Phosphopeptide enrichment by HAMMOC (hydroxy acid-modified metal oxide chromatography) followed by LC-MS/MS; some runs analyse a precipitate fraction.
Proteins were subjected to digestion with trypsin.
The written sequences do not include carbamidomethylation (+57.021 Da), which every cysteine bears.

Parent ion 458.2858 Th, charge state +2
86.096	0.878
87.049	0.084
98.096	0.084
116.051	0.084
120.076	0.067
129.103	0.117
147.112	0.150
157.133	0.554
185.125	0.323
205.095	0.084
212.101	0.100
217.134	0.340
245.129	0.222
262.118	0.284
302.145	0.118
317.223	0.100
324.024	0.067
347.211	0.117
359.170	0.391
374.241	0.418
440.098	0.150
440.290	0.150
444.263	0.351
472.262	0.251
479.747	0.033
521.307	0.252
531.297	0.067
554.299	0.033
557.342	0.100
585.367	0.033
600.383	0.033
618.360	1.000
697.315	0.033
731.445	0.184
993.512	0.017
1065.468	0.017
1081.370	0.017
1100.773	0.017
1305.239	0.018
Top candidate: AIIPFGGIK, tentative, 50%; alternatively ALIPFGGIK, tentative, 50%
These differ only by I and L, which have the same mass.
Marked peaks (first sequence): 86.096 = imm L/I, 129.103 = y1-H2O+, 147.112 = y1+, 157.133 = a2+, 185.125 = b2+, 205.095 = int FG, 217.134 = int PF-CO, 245.129 = int PF, 262.118 = int FGG, 302.145 = int PFG, 317.223 = y3+, 359.170 = int PFGG, 374.241 = y4+, 521.307 = y5+, 618.360 = y6+, 731.445 = y7+